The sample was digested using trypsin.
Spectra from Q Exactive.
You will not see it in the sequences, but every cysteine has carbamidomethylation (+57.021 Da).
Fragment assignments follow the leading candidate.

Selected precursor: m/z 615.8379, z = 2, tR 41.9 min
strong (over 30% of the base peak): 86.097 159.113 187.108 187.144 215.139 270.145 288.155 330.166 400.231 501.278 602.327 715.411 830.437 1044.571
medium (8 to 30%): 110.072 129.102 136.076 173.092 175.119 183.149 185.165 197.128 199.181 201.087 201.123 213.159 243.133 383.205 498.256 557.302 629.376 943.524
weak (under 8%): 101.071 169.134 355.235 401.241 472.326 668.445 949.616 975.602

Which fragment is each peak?
175.119 [y(1)], 400.231 [y(4)], 501.278 [y(5)], 602.327 [y(6)], 715.411 [y(7)], 830.437 [y(8)], 943.524 [y(9)], 1044.571 [y(10)], 187.108 [b(2)], 288.155 [b(3)], 401.241 [b(4)], 383.205 [y(4)-NH3], 270.145 [b(3)-H2O], 498.256 [b(5)-H2O], 159.113 [a(2)], 187.144 [internal TL-CO], 197.128 [internal TL-H2O], 201.123 [internal VT], 215.139 [internal TL], 330.166 [internal TLD], 86.097 [imm L/I]

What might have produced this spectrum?
SVTLDLTTPAGR (very strong)

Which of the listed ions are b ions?
b2, b3 and b4.

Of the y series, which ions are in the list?
y1, y4, y5, y6, y7, y8, y9 and y10.

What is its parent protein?
Formyl-CoA transferase (FRAAL3596, Q0RJS2), residues 79 to 90.